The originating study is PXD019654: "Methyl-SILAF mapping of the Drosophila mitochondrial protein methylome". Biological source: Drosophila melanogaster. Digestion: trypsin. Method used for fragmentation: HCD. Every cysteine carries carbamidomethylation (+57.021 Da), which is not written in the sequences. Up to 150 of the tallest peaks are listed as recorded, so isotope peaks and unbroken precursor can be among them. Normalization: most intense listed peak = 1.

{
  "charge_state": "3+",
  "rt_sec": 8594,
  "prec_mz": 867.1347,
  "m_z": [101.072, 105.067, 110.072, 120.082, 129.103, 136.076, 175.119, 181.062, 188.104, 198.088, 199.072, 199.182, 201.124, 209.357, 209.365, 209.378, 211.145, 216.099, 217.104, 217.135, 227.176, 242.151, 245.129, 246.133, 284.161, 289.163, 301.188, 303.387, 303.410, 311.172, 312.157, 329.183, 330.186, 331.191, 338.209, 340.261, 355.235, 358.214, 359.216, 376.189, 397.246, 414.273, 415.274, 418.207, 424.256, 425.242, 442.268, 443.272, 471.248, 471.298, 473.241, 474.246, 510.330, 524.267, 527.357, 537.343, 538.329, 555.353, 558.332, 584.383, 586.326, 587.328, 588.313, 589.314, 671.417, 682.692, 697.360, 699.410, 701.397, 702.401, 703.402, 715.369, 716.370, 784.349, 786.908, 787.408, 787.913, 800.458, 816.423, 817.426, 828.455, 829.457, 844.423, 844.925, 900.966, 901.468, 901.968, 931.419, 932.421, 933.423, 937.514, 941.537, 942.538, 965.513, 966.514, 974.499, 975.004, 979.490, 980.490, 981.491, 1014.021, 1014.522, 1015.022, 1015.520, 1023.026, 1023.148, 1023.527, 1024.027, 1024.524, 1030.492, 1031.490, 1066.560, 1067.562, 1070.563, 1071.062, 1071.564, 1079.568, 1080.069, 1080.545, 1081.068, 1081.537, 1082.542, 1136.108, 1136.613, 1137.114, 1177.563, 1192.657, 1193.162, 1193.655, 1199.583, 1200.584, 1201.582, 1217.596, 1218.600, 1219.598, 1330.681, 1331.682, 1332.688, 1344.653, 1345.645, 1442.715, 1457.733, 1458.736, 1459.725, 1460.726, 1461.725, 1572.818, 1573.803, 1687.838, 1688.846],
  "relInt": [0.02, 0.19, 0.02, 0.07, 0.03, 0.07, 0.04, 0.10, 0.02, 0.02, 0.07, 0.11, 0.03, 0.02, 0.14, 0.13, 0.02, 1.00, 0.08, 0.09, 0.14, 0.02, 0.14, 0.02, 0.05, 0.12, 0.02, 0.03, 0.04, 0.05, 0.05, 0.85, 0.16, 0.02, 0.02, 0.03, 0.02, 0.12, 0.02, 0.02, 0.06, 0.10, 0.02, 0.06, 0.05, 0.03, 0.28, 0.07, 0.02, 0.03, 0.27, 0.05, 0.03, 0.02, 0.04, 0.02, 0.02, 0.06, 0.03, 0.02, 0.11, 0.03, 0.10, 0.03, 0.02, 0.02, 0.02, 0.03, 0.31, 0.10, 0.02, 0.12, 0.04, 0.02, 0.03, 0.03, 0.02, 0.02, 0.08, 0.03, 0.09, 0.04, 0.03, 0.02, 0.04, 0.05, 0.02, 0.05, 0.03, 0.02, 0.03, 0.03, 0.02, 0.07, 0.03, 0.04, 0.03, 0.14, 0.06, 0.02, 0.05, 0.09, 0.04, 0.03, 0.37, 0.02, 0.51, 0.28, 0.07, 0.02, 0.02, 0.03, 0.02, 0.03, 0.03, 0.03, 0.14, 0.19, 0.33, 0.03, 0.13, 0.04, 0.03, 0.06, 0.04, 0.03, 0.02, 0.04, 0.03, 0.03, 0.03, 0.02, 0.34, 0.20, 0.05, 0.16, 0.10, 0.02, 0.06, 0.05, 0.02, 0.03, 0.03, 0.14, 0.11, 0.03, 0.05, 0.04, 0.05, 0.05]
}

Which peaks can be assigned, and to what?
175.119	y1 +R
289.163	y2 +N
418.207	y3 +E
588.313	y5 +GI
701.397	y6 +L
816.423	y7 +D
979.490	y8 +Y
1080.545	y9 +T
1217.596	y10 +H
1330.681	y11 +L
1459.725	y12 +E
1572.818	y13 +I
786.908	y13²⁺
1687.838	y14 +D
844.423	y14²⁺
900.966	y15²⁺ +L
974.499	y16²⁺ +F
1023.026	y17²⁺ +P
1079.568	y18²⁺ +L
1136.108	y19²⁺ +I
1192.657	y20²⁺ +L
216.099	b2 +SQ
329.183	b3 +L
442.268	b4 +I
555.353	b5 +L
1199.583	y10-H2O
1014.021	y17-H2O²⁺
1070.563	y18-H2O²⁺
198.088	b2-H2O
199.072	b2-NH3
311.172	b3-H2O
312.157	b3-NH3
424.256	b4-H2O
425.242	b4-NH3
537.343	b5-H2O
538.329	b5-NH3
188.104	a2
301.188	a3
414.273	a4
527.357	a5
199.182	internal-LI-CO
211.145	internal-LP
217.135	internal-PF-CO
227.176	internal-LI
242.151	internal-QL
245.129	internal-PF
340.261	internal-LIL
355.235	internal-QLI
358.214	internal-LPF
376.189	internal-FLD
471.248	internal-LDIE
471.298	internal-ILPF
473.241	internal-PFLD
586.326	internal-PFLDI
715.369	internal-PFLDIE
101.072	imm Q
110.072	imm H
120.082	imm F
136.076	imm Y
217.104	b2+i
246.133	internal-PF+i
330.186	b3+i
331.191	b3+2i
359.216	internal-LPF+i
415.274	a4+i
443.272	b4+i
474.246	internal-PFLD+i
587.328	internal-PFLDI+i
589.314	y5+i
702.401	y6+i
703.402	y6+2i
716.370	internal-PFLDIE+i
787.408	y13²⁺+i
787.913	y13²⁺+2i
817.426	y7+i
844.925	y14²⁺+i
901.468	y15²⁺+i
901.968	y15²⁺+2i
975.004	y16²⁺+i
980.490	y8+i
981.491	y8+2i
1014.522	y17-H2O²⁺+i
1015.022	y17-H2O²⁺+2i
1015.520	y17-H2O²⁺+3i
1023.527	y17²⁺+i
1024.027	y17²⁺+2i
1024.524	y17²⁺+3i
1071.062	y18-H2O²⁺+i
1071.564	y18-H2O²⁺+2i
1080.069	y18²⁺+i
1136.613	y19²⁺+i
1137.114	y19²⁺+2i
1193.162	y20²⁺+i
1193.655	y20²⁺+2i
1200.584	y10-H2O+i
1201.582	y10-H2O+2i
1218.600	y10+i
1219.598	y10+2i
1331.682	y11+i
1332.688	y11+2i
1460.726	y12+i
1461.725	y12+2i
1688.846	y14+i

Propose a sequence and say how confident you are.
* SQLILPFLDIELHTYDLGIENR: 0.99

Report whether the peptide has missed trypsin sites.
No, none.

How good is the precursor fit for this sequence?
Expected m/z 867.1304; deviation +5.0 ppm.

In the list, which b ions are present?
b2, b3, b4 and b5.